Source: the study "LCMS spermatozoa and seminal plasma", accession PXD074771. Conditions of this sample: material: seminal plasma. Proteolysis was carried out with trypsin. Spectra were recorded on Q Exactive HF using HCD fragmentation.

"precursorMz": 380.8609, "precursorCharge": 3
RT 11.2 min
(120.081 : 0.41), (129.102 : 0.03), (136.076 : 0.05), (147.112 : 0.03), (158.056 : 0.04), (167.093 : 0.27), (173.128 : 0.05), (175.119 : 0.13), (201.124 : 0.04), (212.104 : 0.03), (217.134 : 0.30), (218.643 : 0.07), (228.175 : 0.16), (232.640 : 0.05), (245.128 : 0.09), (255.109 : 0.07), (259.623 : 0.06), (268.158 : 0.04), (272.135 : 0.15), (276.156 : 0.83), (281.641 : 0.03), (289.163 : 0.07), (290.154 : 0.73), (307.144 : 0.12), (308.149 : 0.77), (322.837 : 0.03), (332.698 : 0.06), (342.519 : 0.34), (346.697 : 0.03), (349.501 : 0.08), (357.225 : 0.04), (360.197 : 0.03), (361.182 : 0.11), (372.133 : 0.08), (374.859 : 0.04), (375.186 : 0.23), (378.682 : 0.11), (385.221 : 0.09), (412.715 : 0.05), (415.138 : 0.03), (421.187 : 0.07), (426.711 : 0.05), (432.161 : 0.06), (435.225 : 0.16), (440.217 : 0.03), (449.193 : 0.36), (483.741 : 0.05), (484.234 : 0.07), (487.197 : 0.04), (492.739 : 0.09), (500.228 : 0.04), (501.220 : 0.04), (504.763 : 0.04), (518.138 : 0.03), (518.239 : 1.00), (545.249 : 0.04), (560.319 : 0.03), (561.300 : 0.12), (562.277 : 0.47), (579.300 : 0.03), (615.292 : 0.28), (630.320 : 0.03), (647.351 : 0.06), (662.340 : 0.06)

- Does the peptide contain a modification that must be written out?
  Modified: yes (carbamidomethylation on H4 and carbamidomethylation on C6).

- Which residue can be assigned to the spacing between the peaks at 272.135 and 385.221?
  A gap of 113.086 fits leucine or isoleucine (L/I), residue mass 113.084.

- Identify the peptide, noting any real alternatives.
  DRLH[+57.0215]LC[+57.0215]NR, strong

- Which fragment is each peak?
  175.12	y1
255.11	b2-NH3
272.14	b2
281.64	y4(2+)
289.16	y2
290.15	b4(2+)
342.52	y7(3+)
346.70	b5(2+)
357.23	a3
374.86	precursor-H2O(3+)
375.19	precursor-NH3(3+)
378.68	y5(2+)
385.22	b3
426.71	b6(2+)
435.23	y6(2+)
449.19	y3
504.76	y7-NH3(2+)
545.25	y4-NH3
562.28	y4
579.30	b4